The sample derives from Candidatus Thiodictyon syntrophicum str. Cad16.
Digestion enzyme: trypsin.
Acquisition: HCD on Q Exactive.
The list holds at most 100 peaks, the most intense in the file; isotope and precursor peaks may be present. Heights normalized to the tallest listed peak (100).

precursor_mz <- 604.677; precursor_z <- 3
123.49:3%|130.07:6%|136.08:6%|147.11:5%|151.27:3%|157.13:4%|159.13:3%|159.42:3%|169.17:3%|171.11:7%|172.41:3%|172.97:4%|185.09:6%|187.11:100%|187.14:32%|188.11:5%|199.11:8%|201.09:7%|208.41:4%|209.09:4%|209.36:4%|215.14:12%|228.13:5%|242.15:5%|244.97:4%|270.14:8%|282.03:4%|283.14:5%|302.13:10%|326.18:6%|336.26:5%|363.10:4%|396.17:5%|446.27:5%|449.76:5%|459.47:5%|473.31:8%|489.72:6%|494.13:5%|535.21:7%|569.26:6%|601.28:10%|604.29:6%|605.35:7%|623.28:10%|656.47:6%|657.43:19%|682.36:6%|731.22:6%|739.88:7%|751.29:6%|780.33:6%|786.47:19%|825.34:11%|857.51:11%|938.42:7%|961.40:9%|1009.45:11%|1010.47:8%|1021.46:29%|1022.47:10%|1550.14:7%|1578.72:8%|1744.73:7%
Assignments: 147.11: y1 +K | 473.31: y4 +NVL | 657.43: y6 +AL | 786.47: y7 +E | 857.51: y8 +A | 215.14: b2 +TL | 601.28: b6 | 187.14: a2
Best hit: TLAAEDLQLAEALNVLK - probable
Modified residues: none; Calculated mass: 1811.0040 Da; Backbone bonds with an ion: 7 of 16; Source protein: Peptidase (THSYN_00135, A0A2K8U1S6); Location: 452-468; Observed mass: 1811.009 Da